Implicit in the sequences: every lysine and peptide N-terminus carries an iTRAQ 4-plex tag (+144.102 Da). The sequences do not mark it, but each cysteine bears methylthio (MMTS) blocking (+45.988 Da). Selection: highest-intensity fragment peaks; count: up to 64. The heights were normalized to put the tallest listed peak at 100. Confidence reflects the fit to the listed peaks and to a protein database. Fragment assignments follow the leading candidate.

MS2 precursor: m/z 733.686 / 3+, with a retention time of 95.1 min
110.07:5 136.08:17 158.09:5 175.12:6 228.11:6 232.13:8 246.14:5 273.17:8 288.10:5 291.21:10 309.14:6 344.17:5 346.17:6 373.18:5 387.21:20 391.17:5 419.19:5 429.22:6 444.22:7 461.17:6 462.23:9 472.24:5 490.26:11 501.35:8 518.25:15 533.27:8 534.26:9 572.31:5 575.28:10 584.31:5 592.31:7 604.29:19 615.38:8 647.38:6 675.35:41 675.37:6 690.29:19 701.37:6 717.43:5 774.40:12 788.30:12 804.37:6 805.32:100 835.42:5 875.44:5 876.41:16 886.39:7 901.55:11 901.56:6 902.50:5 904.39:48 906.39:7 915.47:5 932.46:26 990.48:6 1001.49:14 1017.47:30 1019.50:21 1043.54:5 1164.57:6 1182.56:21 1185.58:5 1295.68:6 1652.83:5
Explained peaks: y4 462.23, y5 +A 533.27, y6 +A 604.29, y7 +A 675.35, y8 +V 774.40, y9 +T 875.44, y11 +SG 1019.50, y12 +Y 1182.56, y13 +L 1295.68, b2 +GA 273.17, b3 +N 387.21, b4 +M 518.25, b5 +G 575.28, b6 +D 690.29, b7 +D 805.32, b8 +V 904.39, b9 +L 1017.47, y1-17 158.09, y4-18 444.22, y9-18^2 429.22, y10-17 915.47, y11-18 1001.49, y12-18 1164.57, y16-17^2 804.37, y20-18^2 990.48, b7-17 788.30, b8-18 886.39, Y immonium 136.08
Putative peptide: GANMGDDVLYSGTVAAATEGR
Assignment confidence: firm, 99%
Molecular formula: C88[13C]3H147N26[15N]O34S
Calculated mass: 2198.0395 Da
Cleavages seen: 15 of 20
Source protein: 5'-nucleotidase SurE (surE, A0A2W1K7Z8)
Location: 95-115
Stretches of unproven order: G1-A2, S11-G12, T18-R21

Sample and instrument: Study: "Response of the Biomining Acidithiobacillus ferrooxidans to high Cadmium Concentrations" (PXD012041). Organism of origin: Acidithiobacillus ferrooxidans ATCC 53993. The sample: strain: ATCC 53993; material: cells; itraq mix: control (114), adapted to 100 mM CdSO4 (115), 60 min shock in 75 mM CdSO4 (116). Peptides were produced with trypsin as the protease. The experiment used TripleTOF 5600 as its mass spectrometer.